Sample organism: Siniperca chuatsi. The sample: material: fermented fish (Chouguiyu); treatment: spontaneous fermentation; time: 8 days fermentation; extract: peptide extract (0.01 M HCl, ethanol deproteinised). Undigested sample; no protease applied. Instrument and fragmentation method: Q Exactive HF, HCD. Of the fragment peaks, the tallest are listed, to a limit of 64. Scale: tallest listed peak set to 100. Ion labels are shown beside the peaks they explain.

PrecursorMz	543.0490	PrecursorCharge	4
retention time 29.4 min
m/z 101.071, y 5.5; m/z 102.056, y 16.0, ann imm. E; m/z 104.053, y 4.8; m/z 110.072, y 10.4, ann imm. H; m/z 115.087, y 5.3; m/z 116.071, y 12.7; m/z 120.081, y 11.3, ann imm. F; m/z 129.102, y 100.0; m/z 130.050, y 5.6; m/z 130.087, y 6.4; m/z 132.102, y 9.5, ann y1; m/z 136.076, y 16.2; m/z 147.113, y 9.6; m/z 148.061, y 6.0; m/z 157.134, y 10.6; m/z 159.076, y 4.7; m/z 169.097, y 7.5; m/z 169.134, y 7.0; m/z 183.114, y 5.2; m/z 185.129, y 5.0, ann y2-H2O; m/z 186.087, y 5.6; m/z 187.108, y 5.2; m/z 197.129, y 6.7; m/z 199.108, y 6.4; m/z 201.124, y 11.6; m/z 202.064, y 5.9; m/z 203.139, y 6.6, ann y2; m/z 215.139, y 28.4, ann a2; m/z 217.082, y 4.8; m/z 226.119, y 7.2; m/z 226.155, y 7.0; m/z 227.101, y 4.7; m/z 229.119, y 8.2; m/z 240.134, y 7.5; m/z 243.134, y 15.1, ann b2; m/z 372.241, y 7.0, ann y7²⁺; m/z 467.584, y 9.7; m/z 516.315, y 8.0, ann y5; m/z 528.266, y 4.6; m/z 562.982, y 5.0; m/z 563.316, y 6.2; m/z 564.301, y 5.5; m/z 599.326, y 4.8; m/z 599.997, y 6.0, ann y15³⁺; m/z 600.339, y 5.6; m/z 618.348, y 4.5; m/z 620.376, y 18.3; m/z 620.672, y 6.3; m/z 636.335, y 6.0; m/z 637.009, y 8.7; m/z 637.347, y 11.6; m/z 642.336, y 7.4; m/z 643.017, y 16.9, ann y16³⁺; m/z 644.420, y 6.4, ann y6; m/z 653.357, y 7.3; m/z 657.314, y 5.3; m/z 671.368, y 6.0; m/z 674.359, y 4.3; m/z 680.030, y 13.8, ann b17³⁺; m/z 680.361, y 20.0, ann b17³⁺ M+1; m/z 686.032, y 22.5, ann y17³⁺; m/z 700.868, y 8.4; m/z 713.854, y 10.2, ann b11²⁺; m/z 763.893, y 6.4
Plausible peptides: {"IEEFKRHVEEEVKAKNAL": "very likely, 90%"}
Theoretical neutral mass: 2168.1590 Da
Precursor mass error: +3.6 ppm
Matched intensity: 33%
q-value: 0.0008